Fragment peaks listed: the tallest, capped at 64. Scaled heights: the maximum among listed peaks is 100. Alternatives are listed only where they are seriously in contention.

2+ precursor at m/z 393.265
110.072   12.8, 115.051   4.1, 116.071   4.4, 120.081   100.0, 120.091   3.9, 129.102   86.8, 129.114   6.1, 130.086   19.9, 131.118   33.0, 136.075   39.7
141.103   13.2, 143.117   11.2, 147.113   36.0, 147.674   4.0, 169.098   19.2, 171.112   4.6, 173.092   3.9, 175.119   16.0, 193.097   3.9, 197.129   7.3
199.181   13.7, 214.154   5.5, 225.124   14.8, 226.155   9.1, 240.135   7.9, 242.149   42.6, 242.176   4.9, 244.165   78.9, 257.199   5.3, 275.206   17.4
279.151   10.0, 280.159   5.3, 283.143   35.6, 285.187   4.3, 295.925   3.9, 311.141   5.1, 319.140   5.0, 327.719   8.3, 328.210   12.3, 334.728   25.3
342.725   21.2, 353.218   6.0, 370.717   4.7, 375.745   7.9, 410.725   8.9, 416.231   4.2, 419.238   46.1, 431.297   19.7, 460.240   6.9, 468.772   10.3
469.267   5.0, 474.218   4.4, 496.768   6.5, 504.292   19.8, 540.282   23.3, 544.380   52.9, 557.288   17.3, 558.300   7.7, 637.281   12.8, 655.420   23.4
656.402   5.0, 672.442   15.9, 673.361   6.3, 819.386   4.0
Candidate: LQIGVKK (about even) / IQIGVKK (about even)
Leucine and isoleucine cannot be told apart here.
Measured neutral mass: 784.515 Da
Assigned peaks for the leading candidate: {"y1-18": 129.102, "y1-17": 130.086, "y1": 147.113, "a2": 214.154, "b2-17": 225.124, "b2": 242.149, "y2-18": 257.199, "y2": 275.206, "y6-17^2+": 328.210, "y4": 431.297, "y5": 544.380, "y6": 672.442}

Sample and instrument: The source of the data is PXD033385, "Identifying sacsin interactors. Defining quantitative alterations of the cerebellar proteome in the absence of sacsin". The study covers Homo sapiens and Mus musculus. The sample: strain: C57BL/6; material: cerebellum; genotype: Sacs knockout; extract: whole tissue lysate (8 M urea); method: Orbitrap Exploris 480. The protease here was trypsin. Precursors were fragmented using HCD.